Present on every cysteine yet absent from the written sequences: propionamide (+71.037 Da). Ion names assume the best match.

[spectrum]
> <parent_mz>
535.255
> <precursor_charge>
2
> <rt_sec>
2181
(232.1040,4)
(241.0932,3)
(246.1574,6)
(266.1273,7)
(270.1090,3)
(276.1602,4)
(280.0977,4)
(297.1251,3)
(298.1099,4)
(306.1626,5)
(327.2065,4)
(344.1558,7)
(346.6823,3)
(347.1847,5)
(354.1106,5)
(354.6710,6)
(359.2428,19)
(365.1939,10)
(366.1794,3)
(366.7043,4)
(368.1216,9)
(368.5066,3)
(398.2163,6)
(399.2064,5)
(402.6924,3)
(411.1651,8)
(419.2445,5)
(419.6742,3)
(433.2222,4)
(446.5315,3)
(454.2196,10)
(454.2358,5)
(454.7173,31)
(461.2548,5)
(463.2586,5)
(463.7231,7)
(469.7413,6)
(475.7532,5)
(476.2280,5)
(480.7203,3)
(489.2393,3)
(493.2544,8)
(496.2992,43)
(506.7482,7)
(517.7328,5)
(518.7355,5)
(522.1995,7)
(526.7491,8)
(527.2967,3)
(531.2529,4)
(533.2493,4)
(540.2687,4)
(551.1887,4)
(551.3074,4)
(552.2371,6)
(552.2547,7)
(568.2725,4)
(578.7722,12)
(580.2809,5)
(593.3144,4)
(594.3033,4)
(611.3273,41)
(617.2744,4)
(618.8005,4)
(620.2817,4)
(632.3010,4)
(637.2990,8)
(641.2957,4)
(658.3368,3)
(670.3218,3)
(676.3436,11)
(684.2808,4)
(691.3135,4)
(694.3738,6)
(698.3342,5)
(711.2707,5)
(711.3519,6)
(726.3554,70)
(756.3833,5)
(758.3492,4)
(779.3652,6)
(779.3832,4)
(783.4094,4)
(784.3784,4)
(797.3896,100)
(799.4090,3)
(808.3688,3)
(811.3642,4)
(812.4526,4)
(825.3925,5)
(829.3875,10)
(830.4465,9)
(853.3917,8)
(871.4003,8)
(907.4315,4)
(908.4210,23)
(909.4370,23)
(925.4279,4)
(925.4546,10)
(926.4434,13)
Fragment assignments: 246.1574 (y2) | 306.1626 (y5²⁺) | 344.1558 (b4) | 354.6710 (y6-H2O²⁺) | 359.2428 (y3) | 366.1794 (DHI internal) | 368.1216 (DDH internal) | 399.2064 (y7²⁺) | 454.2196 (y8-H2O²⁺) | 454.7173 (y8-NH3²⁺) | 496.2992 (y4) | 506.7482 (y9²⁺) | 526.7491 (precursor-NH3²⁺) | 593.3144 (y5-H2O) | 594.3033 (y5-NH3) | 611.3273 (y5) | 711.2707 (b7) | 726.3554 (y6) | 779.3832 (y7-H2O) | 797.3896 (y7) | 907.4315 (y8-H2O) | 908.4210 (y8-NH3) | 925.4546 (y8)
Leading candidate: GSQADDHIAR [confident]
Elemental formula: C42H68N16O17; Theoretical neutral mass: 1068.4948 Da; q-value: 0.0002; From protein: Dihydropyrimidinase-related protein 4 (DPYSL4, O14531); Residues: 543-552

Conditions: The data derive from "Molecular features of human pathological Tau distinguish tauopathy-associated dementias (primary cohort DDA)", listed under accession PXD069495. The sample was obtained from Homo sapiens. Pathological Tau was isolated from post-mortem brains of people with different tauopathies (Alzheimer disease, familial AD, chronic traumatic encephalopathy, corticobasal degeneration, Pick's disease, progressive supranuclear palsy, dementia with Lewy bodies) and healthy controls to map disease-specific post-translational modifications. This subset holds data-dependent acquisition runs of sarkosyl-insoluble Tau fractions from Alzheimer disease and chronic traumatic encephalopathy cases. The sample: material: cerebral cortex; clinical group: chronic traumatic encephalopathy; extract: sarkosyl-insoluble fraction. The peptides come from proteins digested with trypsin. Measured on timsTOF Pro.